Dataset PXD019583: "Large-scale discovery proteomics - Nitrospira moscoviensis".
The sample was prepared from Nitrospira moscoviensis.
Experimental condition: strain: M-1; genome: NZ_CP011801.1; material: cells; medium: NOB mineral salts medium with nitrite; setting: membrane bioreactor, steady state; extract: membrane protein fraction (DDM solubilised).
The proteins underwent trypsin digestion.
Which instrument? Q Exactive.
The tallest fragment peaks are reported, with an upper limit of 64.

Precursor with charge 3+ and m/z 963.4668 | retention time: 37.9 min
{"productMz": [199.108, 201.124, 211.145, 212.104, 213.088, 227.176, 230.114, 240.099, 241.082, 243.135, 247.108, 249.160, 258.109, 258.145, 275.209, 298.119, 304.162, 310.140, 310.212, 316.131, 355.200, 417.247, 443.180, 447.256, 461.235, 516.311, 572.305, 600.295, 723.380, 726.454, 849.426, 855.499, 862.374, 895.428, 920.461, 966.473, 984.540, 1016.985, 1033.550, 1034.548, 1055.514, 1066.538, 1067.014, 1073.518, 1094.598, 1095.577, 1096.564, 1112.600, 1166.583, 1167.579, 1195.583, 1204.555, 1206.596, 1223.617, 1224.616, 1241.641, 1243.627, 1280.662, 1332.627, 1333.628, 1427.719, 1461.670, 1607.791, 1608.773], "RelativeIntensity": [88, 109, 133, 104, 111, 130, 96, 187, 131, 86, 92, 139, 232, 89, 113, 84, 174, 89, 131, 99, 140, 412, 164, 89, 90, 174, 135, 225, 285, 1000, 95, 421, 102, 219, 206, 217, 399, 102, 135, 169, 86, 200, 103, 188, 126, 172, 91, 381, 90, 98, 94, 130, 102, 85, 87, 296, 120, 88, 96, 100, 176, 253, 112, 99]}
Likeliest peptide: YLWHPFTQMQEWEQEEPLVIER [0.99]
Modified residues: none
Elemental formula: C134H190N32O38S
Error: +5.1 ppm
Matched intensity: 59%
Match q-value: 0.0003
Species: Nitrospira moscoviensis
Measured neutral mass: 2887.379 Da
Order not shown by the fragments: Y1-H4, P5-Q8, P17-L18, E21-R22
Fragment matches:
* 726.454 = y6
* 855.499 = y7
* 417.247 = y3
* 984.540 = y8
* 1112.600 = y9
* 1241.641 = y10
* 1461.670 = b11
* 258.109 = internal QE
* 600.295 = b4
* 1073.518 = b8
* 240.099 = internal QE-H2O
* 1427.719 = y11
* 516.311 = y4
* 304.162 = y2
* 1095.577 = y9-NH3
* 249.160 = a2
* 211.145 = internal PL
* 310.212 = internal PLV
* 1204.555 = b9
* 1094.598 = y9-H2O
* 212.104 = internal TQ-H2O
* 1333.628 = b10+i
* 316.131 = internal EW
* 1332.627 = b10
* 230.114 = internal TQ
* 1224.616 = y10-NH3
* 1055.514 = b8-H2O
* 243.135 = internal IE
* 1223.617 = y10-H2O
* 298.119 = internal EW-H2O